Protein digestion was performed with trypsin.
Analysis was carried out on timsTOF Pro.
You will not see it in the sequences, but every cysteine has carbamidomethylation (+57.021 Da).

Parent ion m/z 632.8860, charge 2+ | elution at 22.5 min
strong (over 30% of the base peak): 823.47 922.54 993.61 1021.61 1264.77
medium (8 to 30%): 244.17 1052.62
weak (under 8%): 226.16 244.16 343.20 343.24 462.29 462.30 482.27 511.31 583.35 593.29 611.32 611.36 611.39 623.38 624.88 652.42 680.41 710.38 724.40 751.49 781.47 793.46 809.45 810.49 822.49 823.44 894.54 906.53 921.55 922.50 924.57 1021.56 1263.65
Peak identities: y2 at 244.17; y3 at 343.24; y8²⁺ at 462.29; LRPD internal at 482.27; b9²⁺ at 511.31; y10²⁺ at 583.35; b5 at 611.39; y7-NH3 at 793.46; y7 at 810.49; b7 at 823.47; a8 at 894.54; b8 at 922.54; a9 at 993.61; b9 at 1021.61; y9 at 1052.62; parent at 1264.77
Assignment: VIELRPDVVPK
Posterior probability: 99%
PTMs: none | Elemental formula: C58H101N15O16 | Share of listed intensity explained: 85% | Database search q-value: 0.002 | Measured neutral mass: 1263.757 Da